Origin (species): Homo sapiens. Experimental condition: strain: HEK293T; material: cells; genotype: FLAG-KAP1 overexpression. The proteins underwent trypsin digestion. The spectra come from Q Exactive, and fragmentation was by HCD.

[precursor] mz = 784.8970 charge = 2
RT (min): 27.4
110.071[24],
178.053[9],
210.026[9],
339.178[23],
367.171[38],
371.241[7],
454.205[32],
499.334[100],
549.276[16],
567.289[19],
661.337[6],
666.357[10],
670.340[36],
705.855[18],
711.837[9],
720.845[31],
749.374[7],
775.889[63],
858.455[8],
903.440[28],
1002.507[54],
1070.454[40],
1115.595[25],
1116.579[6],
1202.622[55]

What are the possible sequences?
ASAHSIVEC(cam)DPVRK
Confidence: 0.99
Runners-up: none

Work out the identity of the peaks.
y4 499.334
y7 903.440
y8 1002.507
y9 1115.595
y10 1202.622
y11 2+ 670.340
y12 2+ 705.855
y13 2+ 749.374
b4 367.171
b5 454.205
b6 567.289
b7 666.357
b10 1070.454
b13 2+ 711.837
y11-H2O 2+ 661.337
b6-H2O 549.276
a4 339.178
parent-H2O 2+ 775.889
Imm-H 110.071

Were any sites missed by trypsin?
The peptide has 1, after R13.

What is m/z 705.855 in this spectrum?
m/z 705.855 is identified as y12 2+, representing the last 12 residues (AHSIVECDPVRK), charge 2+.

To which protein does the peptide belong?
Kinesin-like protein KIF11 (KIF11, P52732), residues 35 to 48.

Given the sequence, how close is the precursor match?
A theoretical m/z of 784.8961 puts the error at +1.1 ppm.